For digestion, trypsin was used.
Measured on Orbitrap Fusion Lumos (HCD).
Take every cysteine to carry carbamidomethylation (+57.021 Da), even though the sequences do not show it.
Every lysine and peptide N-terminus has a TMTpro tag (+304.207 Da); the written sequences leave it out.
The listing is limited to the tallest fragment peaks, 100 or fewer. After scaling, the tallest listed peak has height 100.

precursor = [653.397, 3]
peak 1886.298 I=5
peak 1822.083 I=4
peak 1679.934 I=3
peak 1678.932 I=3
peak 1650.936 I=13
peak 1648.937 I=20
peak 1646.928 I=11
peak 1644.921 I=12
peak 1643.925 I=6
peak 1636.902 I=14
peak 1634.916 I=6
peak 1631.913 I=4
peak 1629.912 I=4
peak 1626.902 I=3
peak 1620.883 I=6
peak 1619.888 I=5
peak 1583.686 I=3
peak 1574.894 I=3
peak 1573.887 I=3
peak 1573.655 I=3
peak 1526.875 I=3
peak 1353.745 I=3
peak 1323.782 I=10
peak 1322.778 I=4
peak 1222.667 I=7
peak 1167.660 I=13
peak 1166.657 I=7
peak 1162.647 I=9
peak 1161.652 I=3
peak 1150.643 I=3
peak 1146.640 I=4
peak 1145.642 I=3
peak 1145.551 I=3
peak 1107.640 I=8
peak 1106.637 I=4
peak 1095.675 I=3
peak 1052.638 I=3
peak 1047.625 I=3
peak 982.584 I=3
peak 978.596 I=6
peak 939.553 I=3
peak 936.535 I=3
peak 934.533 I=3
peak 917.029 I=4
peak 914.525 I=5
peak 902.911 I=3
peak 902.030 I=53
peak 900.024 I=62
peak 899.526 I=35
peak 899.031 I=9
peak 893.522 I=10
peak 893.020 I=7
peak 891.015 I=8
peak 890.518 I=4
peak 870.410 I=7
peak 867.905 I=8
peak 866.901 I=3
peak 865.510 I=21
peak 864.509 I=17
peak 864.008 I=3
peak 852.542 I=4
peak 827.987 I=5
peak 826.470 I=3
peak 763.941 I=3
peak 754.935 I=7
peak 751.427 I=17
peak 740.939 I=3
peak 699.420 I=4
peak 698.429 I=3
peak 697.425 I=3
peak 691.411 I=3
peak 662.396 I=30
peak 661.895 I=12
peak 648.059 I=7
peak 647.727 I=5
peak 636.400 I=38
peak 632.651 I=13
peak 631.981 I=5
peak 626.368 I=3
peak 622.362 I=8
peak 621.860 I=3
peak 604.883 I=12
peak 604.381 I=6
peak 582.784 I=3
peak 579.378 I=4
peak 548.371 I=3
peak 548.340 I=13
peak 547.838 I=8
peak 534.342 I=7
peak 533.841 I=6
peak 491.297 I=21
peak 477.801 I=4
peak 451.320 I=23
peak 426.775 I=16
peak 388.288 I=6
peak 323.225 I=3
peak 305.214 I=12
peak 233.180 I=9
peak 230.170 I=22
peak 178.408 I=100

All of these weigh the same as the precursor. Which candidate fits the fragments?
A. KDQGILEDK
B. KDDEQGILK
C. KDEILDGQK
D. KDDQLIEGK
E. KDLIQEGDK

C, KDEILDGQK.

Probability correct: 99%
Annotated peaks:
305.214	tag ion
426.775	b2++
451.320	y1
491.297	b3++
547.838	b4++
579.378	y2
604.381	b5++
636.400	y3
647.727	p-NH3+++
648.059	p-NH3+++ M+1
661.895	b6++
751.427	y4
852.542	b2
864.509	y5
1106.637	y7
1322.778	b6